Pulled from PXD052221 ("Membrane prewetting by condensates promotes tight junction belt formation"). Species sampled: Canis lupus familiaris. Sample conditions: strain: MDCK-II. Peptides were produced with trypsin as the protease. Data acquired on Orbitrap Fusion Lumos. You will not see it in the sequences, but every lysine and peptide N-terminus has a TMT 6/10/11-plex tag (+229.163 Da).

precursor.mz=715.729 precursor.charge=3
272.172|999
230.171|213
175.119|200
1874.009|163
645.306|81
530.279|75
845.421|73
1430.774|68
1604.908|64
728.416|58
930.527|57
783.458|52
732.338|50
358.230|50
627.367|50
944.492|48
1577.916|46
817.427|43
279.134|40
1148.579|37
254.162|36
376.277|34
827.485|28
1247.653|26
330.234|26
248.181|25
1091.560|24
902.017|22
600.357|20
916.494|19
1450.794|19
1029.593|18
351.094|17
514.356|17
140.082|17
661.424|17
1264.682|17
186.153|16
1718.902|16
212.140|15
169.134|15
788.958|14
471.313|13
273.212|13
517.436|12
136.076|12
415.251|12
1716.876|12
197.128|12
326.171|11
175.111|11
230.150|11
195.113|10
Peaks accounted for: 175.12 is y1 | 272.17 is y2 | 358.23 is b1 | 415.25 is b2 | 530.28 is b3 | 645.31 is b4 | 732.34 is b5 | 845.42 is b6 | 944.49 is b7 | 1091.56 is b8 | 1148.58 is b9 | 1247.65 is b10 | 1604.91 is b11 | 1874.01 is b14 | 254.16 is y2-18 | 330.23 is a1 | 817.43 is a6 | 916.49 is a7 | 514.36 is internal GVK | 627.37 is internal KPGD | 661.42 is internal FGVK | 230.17 is tag ion
Best candidate: QGDDSLVFGVKPGDPR
P(correct): 99%
Calculated monoisotopic mass: 2144.1632 Da
Bond coverage: 13 of 15
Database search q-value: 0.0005
Neutral mass: 2144.165 Da
Stretches of unproven order: P12-D14